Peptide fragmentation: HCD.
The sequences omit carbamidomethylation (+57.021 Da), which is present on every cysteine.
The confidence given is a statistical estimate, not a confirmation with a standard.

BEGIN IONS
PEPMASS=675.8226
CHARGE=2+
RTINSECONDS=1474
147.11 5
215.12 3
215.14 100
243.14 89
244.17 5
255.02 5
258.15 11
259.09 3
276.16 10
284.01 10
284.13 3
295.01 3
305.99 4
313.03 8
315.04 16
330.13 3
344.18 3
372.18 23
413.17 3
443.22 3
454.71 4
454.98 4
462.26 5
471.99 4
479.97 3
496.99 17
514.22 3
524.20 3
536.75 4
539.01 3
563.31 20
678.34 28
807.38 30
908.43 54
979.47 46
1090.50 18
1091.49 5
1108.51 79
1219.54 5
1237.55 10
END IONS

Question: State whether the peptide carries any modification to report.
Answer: No, nothing to report.

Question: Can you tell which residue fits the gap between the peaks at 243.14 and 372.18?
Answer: Observed 129.04, residue mass 129.04, matched to glutamate (E).

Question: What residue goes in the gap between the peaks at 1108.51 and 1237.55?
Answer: A residue mass of 129.04, that of glutamate (E), matches the observed gap of 129.04.

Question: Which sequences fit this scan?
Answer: LEEATEDTSVEK
Assignment confidence: 99%
Other contenders: n/a

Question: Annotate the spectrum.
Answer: 147.11 = y(1), 276.16 = y(2), 462.26 = y(4), 563.31 = y(5), 678.34 = y(6), 807.38 = y(7), 908.43 = y(8), 454.71 = y(8)^2+, 979.47 = y(9), 1108.51 = y(10), 1237.55 = y(11), 243.14 = b(2), 372.18 = b(3), 443.22 = b(4), 258.15 = y(2)-H2O, 1090.50 = y(10)-H2O, 1091.49 = y(10)-NH3, 1219.54 = y(11)-H2O, 215.14 = a(2), 344.18 = a(3), 259.09 = int EE, 330.13 = int EEA

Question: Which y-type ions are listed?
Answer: y1, y2, y4, y5, y6, y7, y8, y9, y10 and y11.

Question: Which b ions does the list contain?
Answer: b2, b3 and b4.